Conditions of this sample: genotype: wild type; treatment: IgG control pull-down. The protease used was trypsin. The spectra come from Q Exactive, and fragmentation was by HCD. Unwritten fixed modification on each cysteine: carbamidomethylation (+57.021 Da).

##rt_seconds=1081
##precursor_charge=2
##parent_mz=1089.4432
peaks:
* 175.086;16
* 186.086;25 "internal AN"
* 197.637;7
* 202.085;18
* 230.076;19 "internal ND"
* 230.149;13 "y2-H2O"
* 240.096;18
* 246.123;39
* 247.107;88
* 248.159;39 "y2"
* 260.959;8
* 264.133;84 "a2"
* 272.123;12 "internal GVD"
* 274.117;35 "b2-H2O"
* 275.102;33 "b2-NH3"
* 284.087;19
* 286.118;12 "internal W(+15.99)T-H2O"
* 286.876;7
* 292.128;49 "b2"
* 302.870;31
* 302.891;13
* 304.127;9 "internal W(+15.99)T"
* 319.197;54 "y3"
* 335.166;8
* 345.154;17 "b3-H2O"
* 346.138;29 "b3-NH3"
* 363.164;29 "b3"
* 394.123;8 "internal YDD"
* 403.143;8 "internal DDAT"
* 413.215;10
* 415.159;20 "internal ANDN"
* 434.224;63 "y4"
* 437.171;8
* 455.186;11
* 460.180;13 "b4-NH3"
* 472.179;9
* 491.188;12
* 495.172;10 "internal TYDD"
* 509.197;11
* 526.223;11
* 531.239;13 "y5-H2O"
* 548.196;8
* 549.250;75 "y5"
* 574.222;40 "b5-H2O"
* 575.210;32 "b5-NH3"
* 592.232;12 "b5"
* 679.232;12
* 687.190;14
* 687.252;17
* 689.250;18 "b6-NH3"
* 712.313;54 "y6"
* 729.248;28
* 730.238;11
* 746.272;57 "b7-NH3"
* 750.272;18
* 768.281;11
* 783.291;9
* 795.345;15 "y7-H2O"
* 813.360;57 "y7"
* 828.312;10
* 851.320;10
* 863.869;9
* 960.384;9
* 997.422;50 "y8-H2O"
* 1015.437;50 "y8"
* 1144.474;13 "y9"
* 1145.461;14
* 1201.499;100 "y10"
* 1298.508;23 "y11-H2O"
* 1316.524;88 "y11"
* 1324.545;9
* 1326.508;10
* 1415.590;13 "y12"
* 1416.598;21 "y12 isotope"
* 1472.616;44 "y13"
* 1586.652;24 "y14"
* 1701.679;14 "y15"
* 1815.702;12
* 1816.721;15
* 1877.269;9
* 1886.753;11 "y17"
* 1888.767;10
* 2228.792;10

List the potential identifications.
QYANDNGVDGEW(+15.99)TYDDATK
Assignment confidence: 0.90